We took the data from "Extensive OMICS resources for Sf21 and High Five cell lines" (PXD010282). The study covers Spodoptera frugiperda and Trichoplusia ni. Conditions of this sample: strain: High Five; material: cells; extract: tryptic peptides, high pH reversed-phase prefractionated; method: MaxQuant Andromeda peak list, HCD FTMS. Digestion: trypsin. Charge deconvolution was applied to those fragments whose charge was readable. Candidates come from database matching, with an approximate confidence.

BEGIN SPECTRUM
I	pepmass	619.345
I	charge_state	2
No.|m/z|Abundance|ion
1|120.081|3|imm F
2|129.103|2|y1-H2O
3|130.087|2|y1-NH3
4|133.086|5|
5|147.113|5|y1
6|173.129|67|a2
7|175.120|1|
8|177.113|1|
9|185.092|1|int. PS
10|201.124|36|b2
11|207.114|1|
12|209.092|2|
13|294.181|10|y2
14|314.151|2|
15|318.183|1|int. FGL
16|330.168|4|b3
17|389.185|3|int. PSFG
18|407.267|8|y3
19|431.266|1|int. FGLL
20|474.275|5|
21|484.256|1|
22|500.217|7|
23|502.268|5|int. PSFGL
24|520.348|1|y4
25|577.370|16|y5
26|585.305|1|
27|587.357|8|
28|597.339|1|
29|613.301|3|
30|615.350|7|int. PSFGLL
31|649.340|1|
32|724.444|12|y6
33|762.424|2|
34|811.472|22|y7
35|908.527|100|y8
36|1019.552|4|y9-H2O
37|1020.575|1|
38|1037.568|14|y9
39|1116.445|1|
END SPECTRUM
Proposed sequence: SLEPSFGLLFK (very strong)
PTMs: none | Theoretical neutral mass: 1236.6754 Da | Intensity explained: 88% | Measured neutral mass: 1236.675 Da | Residues whose order the peaks leave open: S1-L2